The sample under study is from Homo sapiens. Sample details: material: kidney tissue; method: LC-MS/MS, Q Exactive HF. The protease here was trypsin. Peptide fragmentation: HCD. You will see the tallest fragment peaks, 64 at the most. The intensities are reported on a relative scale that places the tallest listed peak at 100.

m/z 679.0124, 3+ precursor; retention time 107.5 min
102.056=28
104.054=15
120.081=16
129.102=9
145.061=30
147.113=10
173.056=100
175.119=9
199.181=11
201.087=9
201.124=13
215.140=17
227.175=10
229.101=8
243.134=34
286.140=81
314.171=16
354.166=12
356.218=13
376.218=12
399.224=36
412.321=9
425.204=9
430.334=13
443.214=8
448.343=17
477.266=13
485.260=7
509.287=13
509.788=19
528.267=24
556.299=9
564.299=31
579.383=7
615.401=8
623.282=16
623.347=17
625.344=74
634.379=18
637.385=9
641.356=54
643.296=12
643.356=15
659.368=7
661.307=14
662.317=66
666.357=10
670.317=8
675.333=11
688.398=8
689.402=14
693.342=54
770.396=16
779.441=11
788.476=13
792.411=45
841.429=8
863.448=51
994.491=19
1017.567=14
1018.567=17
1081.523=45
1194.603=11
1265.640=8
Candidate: [Carbamyl]-ELLELEALSMAVESTGTAK 0.99
Modified residues: carbamylation on the N-terminus | Formula: C86H147N21O33S | Matched intensity: 65% | Cleavages seen: 16 of 18 | Protein match: Major vault protein (MVP, Q14764) | Species: Homo sapiens | Residues whose order the peaks leave open: G16-A18
Peak annotations:
- Imm-E, 102.056
- Imm-M, 104.054
- y1-H2O, 129.102
- a1, 145.061
- y1, 147.113
- b1, 173.056
- int(LL-CO), 199.181
- int(EA), 201.087
- y2-NH3, 201.124
- int(LE-CO), 215.140
- int(LL), 227.175
- int(LE), 243.134
- b2, 286.140
- int(LEA), 314.171
- int(LLE), 356.218
- y4, 376.218
- b3, 399.224
- int(ELEA), 443.214
- y5, 477.266
- int(LELE), 485.260
- b4, 528.267
- y6, 564.299
- b5-H2O, 623.347
- b5, 641.356
- y7-H2O, 675.333
- y7, 693.342
- b6, 770.396
- y8, 792.411
- b7, 841.429
- y9, 863.448
- y10, 994.491
- y11, 1081.523
- y12, 1194.603
- y13, 1265.640